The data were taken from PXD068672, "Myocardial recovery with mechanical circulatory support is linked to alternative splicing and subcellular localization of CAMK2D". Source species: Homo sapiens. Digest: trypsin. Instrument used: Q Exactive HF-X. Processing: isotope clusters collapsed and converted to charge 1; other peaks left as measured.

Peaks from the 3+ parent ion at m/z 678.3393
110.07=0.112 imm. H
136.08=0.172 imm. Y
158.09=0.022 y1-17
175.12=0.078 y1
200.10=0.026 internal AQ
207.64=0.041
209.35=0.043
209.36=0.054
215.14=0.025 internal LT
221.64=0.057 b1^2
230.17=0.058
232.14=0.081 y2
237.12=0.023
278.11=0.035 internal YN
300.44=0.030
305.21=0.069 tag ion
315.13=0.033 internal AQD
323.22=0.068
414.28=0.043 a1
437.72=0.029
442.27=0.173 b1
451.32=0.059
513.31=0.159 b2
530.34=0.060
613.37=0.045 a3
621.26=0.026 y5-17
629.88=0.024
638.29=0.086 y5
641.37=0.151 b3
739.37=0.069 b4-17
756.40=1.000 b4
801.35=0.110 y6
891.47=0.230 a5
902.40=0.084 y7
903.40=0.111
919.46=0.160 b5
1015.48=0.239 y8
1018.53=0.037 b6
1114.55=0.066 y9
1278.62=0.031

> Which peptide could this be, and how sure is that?
(tmtpro)-HAQDYVLTYNYEGR 0.99